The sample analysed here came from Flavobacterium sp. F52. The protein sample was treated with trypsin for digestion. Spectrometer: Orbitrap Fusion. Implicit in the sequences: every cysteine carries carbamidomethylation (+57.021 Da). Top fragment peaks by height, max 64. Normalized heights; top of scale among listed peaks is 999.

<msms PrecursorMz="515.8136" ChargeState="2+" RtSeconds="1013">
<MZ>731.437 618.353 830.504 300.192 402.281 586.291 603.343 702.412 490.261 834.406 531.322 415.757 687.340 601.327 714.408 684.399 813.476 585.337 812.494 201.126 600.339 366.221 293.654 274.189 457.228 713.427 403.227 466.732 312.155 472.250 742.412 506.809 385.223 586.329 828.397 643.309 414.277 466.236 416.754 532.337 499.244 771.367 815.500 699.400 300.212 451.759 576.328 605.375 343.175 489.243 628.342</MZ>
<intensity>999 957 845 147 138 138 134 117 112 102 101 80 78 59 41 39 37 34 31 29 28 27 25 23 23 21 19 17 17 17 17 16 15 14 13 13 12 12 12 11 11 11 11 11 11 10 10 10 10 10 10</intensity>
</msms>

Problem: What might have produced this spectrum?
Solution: SIVISEVRK
Chance of being right: 99%

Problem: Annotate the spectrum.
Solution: 731.437 [y6], 618.353 [y5], 830.504 [y7], 300.192 [b3], 402.281 [y3], 531.322 [y4], 415.757 [y7^2+], 601.327 [y5-NH3], 714.408 [y6-NH3], 813.476 [y7-NH3], 812.494 [y7-H2O], 600.339 [y5-H2O], 366.221 [y6^2+], 713.427 [y6-H2O], 472.250 [int. SEVR], 506.809 [prec-H2O^2+]